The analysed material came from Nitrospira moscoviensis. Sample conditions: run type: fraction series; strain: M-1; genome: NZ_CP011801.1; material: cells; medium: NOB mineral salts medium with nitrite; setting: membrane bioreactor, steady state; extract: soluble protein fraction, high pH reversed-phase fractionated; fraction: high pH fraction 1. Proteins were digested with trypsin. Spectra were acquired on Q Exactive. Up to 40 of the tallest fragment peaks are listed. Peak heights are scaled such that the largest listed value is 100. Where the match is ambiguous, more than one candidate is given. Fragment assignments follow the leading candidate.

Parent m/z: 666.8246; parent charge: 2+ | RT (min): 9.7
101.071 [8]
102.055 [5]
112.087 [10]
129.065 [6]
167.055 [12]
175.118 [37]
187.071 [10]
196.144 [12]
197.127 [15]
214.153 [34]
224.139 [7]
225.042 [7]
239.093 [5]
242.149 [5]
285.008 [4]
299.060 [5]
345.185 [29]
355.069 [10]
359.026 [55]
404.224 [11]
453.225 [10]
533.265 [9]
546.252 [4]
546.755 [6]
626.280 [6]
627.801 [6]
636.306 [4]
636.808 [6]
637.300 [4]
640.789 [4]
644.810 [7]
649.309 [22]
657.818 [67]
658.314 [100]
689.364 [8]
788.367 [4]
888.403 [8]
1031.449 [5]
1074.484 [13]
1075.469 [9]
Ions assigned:
175.118	y1 +R
404.224	y3 +TQ
533.265	y4 +E
689.364	y5 +R
345.185	y5^2
453.225	y7^2 +TD
546.252	y9^2 +GE
242.149	b2 +QI
888.403	y7-NH3
1074.484	y9-NH3
224.139	b2-H2O
626.280	b6-H2O
101.071	a1
214.153	a2
657.818	precursor-H2O^2
658.314	precursor-NH3^2
187.071	int. GE
102.055	immonium E
112.087	immonium R-NH3
546.755	y9^2 isotope
Proposed peptides:
1) QIGETDRETQR [0.99]
Modifications: none
Theoretical neutral mass: 1331.6430 Da
Bond coverage: 6 of 10
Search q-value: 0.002
Source protein: Valine--tRNA ligase (valS, A0A0K2GDE5)
Species: Nitrospira moscoviensis
Neutral mass: 1331.635 Da